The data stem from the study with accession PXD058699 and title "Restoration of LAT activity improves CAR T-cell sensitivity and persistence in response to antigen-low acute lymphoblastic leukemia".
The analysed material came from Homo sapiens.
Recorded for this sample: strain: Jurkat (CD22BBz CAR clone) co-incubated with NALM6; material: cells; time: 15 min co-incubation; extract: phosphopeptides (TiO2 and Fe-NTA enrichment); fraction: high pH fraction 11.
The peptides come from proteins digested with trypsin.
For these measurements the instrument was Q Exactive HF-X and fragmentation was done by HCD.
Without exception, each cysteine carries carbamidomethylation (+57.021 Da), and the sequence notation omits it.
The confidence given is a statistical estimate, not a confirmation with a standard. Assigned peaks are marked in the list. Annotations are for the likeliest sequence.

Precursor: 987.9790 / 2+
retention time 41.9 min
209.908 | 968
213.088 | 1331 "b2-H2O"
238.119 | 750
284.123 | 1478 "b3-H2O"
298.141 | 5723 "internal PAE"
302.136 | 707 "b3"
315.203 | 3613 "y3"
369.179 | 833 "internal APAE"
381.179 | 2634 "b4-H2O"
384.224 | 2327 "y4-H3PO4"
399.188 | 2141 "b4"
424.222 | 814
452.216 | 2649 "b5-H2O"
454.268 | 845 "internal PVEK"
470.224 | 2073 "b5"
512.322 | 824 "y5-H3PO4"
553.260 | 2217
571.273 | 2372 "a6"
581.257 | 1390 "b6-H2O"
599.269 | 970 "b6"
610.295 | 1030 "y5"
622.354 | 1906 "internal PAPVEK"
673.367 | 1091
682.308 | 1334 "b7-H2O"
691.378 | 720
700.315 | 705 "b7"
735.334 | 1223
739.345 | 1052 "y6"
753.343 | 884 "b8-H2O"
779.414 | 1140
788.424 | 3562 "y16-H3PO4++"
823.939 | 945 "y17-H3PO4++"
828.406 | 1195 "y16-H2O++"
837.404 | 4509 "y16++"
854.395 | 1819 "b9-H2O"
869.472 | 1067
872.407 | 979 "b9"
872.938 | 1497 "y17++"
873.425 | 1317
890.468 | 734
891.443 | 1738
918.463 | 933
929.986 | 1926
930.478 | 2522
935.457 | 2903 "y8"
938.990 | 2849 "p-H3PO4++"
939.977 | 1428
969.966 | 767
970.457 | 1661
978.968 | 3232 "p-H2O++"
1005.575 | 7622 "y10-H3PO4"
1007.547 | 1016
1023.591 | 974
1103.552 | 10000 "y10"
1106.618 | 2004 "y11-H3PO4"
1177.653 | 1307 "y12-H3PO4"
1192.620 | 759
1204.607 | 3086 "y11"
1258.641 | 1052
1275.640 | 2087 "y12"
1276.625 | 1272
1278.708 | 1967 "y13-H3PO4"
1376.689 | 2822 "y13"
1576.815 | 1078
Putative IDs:
* ETAPAETATPAPVEKS[+79.9663]PAK (confidence 99%)
Chemical formula: C82H136N21O33P
Calculated mass: 1973.9347 Da
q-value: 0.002
Measured neutral mass: 1973.943 Da
Residues whose order the peaks leave open: E1-T2, P10-A11, P12-V13, K15-S16, P17-K19